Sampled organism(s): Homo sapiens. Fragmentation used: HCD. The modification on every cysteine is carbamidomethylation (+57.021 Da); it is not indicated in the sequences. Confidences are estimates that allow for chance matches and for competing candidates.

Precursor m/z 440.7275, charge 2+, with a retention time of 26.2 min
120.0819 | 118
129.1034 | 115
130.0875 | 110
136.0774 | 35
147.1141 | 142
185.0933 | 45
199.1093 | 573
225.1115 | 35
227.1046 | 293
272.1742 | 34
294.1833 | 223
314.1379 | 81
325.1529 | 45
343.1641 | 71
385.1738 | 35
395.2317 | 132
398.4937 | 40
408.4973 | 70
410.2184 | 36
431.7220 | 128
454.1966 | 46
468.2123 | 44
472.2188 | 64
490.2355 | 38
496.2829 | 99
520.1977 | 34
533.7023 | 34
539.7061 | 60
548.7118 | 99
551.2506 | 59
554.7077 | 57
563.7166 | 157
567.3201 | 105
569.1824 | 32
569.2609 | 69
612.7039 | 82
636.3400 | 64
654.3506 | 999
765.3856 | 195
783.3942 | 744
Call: PESATTFK
Confidence: 0.99
Modified residues: none | Error: +7.5 ppm | Explained intensity: 78% | Protein: Monoglyceride lipase (MGLL, Q99685) | Protein positions: 153-160 | Precursor neutral mass: 879.440 Da
Explained peaks: 654.3506 [y(6)]; 783.3942 [y(7)]; 199.1093 [a(2)]; 227.1046 [b(2)]; 294.1833 [y(2)]; 765.3856 [y(7)-H2O]; 147.1141 [y(1)]; 395.2317 [y(3)]; 431.7220 [precursor-H2O²⁺]; 120.0819 [Imm-F]; 129.1034 [y(1)-H2O]; 130.0875 [y(1)-NH3]; 567.3201 [y(5)]; 496.2829 [y(4)]; 314.1379 [b(3)]; 569.2609 [b(6)-H2O]; 636.3400 [y(6)-H2O]; 468.2123 [b(5)-H2O]; 385.1738 [b(4)]